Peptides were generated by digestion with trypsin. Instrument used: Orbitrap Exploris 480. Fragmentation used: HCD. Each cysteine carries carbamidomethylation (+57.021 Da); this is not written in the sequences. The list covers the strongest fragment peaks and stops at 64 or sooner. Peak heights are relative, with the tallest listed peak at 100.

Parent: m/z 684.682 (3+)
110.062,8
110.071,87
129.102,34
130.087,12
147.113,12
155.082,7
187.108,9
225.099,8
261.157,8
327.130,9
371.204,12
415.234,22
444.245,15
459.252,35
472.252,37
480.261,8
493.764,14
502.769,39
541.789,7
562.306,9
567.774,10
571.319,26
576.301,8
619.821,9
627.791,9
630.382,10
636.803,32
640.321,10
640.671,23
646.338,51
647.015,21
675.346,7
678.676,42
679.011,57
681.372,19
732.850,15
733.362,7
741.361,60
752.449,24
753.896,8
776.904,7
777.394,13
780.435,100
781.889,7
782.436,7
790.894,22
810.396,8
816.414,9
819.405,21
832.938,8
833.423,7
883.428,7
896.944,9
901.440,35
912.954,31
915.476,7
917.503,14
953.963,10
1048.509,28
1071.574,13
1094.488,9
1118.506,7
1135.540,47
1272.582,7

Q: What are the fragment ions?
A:
147.113  y1
261.157  y2
415.234  y4
472.252  y5
571.319  y6
901.440  y9
1048.509  y10
1135.540  y11
636.803  y12^2
646.338  y19^3
371.204  b3
681.372  b7
780.435  b8
917.503  b9
459.252  b9^2
502.769  b10^2
576.301  b11^2
619.821  b12^2
741.361  b14^2
790.894  b15^2
819.405  b16^2
129.102  y1-H2O
130.087  y1-NH3
883.428  y9-H2O
1118.506  y11-NH3
627.791  y12-H2O^2
493.764  b10-H2O^2
732.850  b14-NH3^2
781.889  b15-H2O^2
810.396  b16-H2O^2
187.108  a2
678.676  parent-H2O^3
679.011  parent-NH3^3
155.082  internal PG
225.099  internal HS
110.071  imm H

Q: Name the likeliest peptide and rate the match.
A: DVRPGGVVHSFSQDVGPGNK
Posterior probability: 99%